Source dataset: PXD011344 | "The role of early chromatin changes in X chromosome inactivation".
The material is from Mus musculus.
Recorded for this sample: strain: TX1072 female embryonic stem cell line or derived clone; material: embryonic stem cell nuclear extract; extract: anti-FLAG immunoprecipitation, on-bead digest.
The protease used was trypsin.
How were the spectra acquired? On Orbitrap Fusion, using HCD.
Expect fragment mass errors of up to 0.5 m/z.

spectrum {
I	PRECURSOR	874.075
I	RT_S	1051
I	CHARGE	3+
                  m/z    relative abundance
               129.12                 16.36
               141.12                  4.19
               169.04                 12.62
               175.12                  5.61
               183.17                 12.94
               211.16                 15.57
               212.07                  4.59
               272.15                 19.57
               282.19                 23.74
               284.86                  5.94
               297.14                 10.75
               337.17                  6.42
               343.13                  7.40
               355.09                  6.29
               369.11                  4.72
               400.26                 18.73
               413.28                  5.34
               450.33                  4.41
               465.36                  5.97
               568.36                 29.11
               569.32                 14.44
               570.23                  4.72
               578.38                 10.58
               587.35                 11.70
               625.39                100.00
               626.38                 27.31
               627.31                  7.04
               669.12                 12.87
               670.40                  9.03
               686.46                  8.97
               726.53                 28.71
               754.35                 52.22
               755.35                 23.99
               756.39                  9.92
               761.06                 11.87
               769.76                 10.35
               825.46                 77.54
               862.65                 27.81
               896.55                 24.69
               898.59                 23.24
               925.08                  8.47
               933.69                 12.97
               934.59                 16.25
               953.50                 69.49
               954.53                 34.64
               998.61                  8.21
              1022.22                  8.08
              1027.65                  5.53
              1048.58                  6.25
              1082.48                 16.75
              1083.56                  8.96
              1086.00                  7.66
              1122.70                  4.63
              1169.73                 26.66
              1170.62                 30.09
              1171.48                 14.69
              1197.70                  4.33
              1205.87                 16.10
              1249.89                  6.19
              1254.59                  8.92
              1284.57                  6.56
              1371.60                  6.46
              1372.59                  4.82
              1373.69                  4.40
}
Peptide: LPAPAKPEQDSDSDSEGAAEGPAGAPR, probability 99%
Modified residues: none
Formula: C108H170N32O44
Calculated monoisotopic mass: 2619.2049 Da
Backbone bonds with an ion: 18 of 26
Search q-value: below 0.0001
Organism: Mus musculus
Neutral mass: 2619.203 Da
Fragment annotation: y1 (175.12), y2 (272.15), y3 (343.13), y4 (400.26), y6 (568.36), y6^2 (284.86), y7 (625.39), y8 (754.35), y9 (825.46), y9^2 (413.28), y10 (896.55), y11 (953.50), y12 (1082.48), y14 (1284.57), y15 (1371.60), y15^2 (686.46), y21^2 (1022.22), y22^2 (1086.00), y25^2 (1205.87), b2 (211.16), b3 (282.19), b5 (450.33), b6 (578.38), b13^2 (669.12), b14^2 (726.53), b15^2 (769.76), b18^2 (898.59), b20^2 (998.61), b15-H2O^2 (761.06), b19-H2O^2 (925.08), a2 (183.17), y6 13C (569.32), y7 13C (626.38), y8 13C (755.35), y11 13C (954.53), y12 13C (1083.56), y15 13C (1372.59)